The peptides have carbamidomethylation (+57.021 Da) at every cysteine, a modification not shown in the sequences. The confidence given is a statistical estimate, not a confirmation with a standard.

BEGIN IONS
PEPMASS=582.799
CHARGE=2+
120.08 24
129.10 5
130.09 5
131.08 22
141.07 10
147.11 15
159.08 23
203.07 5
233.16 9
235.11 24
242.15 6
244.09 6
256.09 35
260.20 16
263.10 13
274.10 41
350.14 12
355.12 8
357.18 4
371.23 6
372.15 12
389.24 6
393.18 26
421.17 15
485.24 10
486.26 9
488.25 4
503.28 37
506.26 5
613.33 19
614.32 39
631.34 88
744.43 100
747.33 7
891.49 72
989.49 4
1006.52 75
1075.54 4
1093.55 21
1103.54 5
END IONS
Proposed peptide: ASDFIQNELK
Assignment confidence: near certain
Other possibilities: none
Molecular formula: C51H81N13O18
Monoisotopic mass: 1163.5823 Da
Backbone bonds with an ion: 9 of 9
From protein: Uncharacterized protein LOC113501406 (LOC113501406, A0A7E5WC74)
Residues: 472-481
Neutral mass: 1163.583 Da
Labelled peaks: 147.11 -> y1; 260.20 -> y2; 389.24 -> y3; 503.28 -> y4; 631.34 -> y5; 744.43 -> y6; 891.49 -> y7; 1006.52 -> y8; 1093.55 -> y9; 159.08 -> b2; 274.10 -> b3; 421.17 -> b4; 129.10 -> y1-H2O; 130.09 -> y1-NH3; 371.23 -> y3-H2O; 486.26 -> y4-NH3; 613.33 -> y5-H2O; 614.32 -> y5-NH3; 989.49 -> y8-NH3; 1075.54 -> y9-H2O; 141.07 -> b2-H2O; 256.09 -> b3-H2O; 131.08 -> a2; 393.18 -> a4; 203.07 -> internal SD; 235.11 -> internal DF-CO; 242.15 -> internal IQ; 244.09 -> internal NE; 263.10 -> internal DF; 350.14 -> internal SDF; 357.18 -> internal NEL; 372.15 -> internal QNE; 485.24 -> internal IQNE; 120.08 -> imm(F)

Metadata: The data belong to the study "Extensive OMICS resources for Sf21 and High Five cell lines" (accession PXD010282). Organisms in this study: Spodoptera frugiperda and Trichoplusia ni. Sample conditions: strain: High Five; material: cells; extract: tryptic peptides, high pH reversed-phase prefractionated; method: MaxQuant Andromeda peak list, HCD FTMS. Proteolytic enzyme: trypsin. Fragments with a clear isotope pattern were recalculated as singly charged ions.